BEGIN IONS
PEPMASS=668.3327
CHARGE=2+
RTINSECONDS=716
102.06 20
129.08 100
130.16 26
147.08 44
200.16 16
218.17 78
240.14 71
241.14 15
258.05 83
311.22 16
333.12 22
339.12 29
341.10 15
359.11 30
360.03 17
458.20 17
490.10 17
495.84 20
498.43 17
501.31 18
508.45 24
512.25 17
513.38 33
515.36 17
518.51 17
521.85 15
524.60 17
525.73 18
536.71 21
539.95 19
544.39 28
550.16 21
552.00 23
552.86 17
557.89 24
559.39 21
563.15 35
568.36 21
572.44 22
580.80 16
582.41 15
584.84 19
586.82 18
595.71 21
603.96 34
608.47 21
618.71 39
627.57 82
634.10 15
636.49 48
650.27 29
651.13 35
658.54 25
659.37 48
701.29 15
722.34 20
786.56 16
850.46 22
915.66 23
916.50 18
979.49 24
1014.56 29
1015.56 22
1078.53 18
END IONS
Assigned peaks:
147.08: y1
218.17: y2
333.12: y3
608.47: y5
722.34: y6
850.46: y7
979.49: y8
1078.53: y9
539.95: y9²⁺
603.96: y10²⁺
258.05: b2
129.08: y1-H2O
200.16: y2-H2O
240.14: b2-H2O
339.12: b3-H2O
102.06: a1
458.20: a4
659.37: prec-H2O²⁺
Best match: EQVEKNM[+15.9949]KDAK (firm, 99%)
Modifications: oxidation on M7
Chemical formula: C54H94N16O21S
Monoisotopic mass: 1334.6500 Da
Error: +0.6 ppm
Share of listed intensity explained: 39%
Backbone bonds with an ion: 9 of 10
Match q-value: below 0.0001
Protein: Splicing factor, proline- and glutamine-rich (Sfpq, Q8VIJ6)
Position in protein: 498-508
Protein's organism: Mus musculus
Neutral mass: 1334.651 Da

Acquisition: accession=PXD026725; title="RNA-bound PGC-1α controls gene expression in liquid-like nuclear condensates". The sample was taken from Mus musculus. C2C12 myotube nuclear extracts incubated with His-tagged PGC-1α CTD (or no bait), RNase A or RNasin pretreatment; His pull-down, TCA precipitation, trypsin digest, C18 cleanup; nanoLC-MS/MS DDA on Orbitrap Fusion Lumos; Progenesis export. Digestion enzyme: trypsin. Fragment tolerance: 0.5 m/z.